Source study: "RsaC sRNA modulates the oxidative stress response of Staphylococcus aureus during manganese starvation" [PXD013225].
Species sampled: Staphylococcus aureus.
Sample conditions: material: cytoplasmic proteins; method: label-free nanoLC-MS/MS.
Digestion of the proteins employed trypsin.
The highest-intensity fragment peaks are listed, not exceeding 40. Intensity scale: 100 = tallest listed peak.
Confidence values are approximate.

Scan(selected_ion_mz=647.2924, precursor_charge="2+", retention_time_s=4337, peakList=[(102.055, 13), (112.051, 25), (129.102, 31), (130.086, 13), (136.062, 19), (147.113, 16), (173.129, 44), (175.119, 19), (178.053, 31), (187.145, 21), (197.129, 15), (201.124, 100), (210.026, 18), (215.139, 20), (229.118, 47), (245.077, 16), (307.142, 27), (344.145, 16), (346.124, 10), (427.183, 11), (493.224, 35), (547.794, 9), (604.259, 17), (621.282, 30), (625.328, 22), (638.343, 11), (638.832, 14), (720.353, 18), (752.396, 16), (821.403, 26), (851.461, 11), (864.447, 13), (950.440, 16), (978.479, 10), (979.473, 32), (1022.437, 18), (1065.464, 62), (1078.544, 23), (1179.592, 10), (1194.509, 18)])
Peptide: VEDETVQWC[Carbamidomethyl]K (prob. 0.99)
Modified residues: carbamidomethylation on C9
Elemental formula: C55H84N14O20S
Bond coverage: 9 of 9
Protein match: 1,4-dihydroxy-2-naphthoyl-CoA synthase (menB, Q99V48)
Organism: Staphylococcus aureus
Observed mass: 1292.570 Da
Order taken from the database: none
Peak assignments: 147.113 y_1+; 307.142 y_2+; 493.224 y_3+; 621.282 y_4+; 720.353 y_5+; 821.403 y_6+; 950.440 y_7+; 1065.464 y_8+; 1194.509 y_9+; 229.118 b_2+; 344.145 b_3+; 129.102 y_1-H2O+; 130.086 y_1-NH3+; 604.259 y_4-NH3+; 201.124 a_2+; 245.077 int(ED); 346.124 int(DET); 102.055 E immonium